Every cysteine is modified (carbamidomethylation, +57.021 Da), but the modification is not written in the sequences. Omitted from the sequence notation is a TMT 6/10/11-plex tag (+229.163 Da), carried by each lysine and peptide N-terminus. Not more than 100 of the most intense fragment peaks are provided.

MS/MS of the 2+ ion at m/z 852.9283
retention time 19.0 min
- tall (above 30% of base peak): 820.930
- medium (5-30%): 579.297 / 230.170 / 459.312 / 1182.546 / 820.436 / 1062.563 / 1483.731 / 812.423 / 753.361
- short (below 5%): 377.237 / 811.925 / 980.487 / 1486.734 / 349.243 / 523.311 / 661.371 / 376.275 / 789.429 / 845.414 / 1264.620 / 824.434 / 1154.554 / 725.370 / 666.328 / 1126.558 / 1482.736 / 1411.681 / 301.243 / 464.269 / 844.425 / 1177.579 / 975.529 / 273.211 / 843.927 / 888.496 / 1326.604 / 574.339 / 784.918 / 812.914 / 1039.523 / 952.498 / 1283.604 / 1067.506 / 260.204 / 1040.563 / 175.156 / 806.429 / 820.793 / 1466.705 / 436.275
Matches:
  FSDSSVQSDM(+15.99)K | very high, 98%
Calculated mass: 1703.8442 Da
Error: -1.3 ppm
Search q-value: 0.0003
Measured neutral mass: 1703.842 Da
Order not fixed by the main ion series: V6-Q7, S8-D9
Fragment matches:
y(1): 376.275
y(2): 523.311
y(4): 725.370
y(6): 952.498
y(7): 1039.523
y(8): 1126.558
b(1): 377.237
b(2): 464.269
b(3): 579.297
b(4): 666.328
b(5): 753.361
b(7): 980.487
b(9): 1182.546
y(2)-CH4SO: 459.312
y(3)-CH4SO: 574.339
y(4)-CH4SO: 661.371
y(5)-CH4SO: 789.429
y(6)-CH4SO: 888.496
y(7)-CH4SO: 975.529
y(8)-CH4SO: 1062.563
y(10)-CH4SO: 1264.620
a(1): 349.243
a(2): 436.275
a(9): 1154.554
p-CH4SO++: 820.930
p-H2O++: 843.927
cleaved tag: 230.170
p-H2O++ 13C: 844.425

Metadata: The sample was prepared from Arabidopsis thaliana. Sample details: material: seedling. The protease here was trypsin. The peptide ions were fragmented by HCD; the mass spectrometer was Q Exactive.